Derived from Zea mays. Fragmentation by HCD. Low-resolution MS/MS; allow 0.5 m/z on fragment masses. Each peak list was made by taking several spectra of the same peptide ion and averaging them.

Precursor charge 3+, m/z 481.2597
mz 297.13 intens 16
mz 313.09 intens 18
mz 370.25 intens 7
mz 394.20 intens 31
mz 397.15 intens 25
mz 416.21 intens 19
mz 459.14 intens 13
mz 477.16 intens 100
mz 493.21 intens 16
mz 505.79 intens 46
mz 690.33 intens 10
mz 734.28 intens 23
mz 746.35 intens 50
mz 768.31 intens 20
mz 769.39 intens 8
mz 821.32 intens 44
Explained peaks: y5 = 477.16 | y8 = 734.28 | y9 = 821.32 | b5 = 493.21 | y5-H2O = 459.14 | b7-H2O = 690.33 | a3 = 297.13
Top hit: KVPAPQSTGVSGEGK (prob. 0.90)
PTMs: none | Matched intensity: 50% | Order taken from the database: K1-P5, T8-V10, S11-K15